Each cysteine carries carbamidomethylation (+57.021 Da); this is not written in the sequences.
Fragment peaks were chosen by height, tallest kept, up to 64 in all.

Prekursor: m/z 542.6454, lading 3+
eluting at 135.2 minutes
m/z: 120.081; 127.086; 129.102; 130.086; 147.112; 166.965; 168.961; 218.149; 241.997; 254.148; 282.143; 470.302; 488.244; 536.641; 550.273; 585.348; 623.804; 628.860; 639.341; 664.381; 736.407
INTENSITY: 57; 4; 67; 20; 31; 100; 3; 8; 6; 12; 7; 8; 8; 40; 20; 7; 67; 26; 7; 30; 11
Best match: QGIASTEPLRLELAK
How sure: 90%
PTMs: none; Bonds covered: 6 of 14; Neutral mass: 1624.914 Da; Residues the ladder does not order: Q1-I3, T6-E7, P8-L13
Fragment annotation: 147.112: y1, 218.149: y2, 470.302: y8 2+, 585.348: y10 2+, 628.860: y11 2+, 664.381: y12 2+, 129.102: y1-H2O, 130.086: y1-NH3, 282.143: b3-NH3, 639.341: b12-H2O 2+, 536.641: p-H2O 3+

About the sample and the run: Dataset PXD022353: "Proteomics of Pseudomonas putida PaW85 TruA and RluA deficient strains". The sample under study is from Pseudomonas putida KT2440. Experimental condition: strain: PaW85 (KT2440 isogenic); material: whole cells; genotype: truA deletion; medium: M9 glucose + casamino acids; time: mid-log phase. Digest: trypsin. Mass spectrometer used: LTQ Orbitrap XL.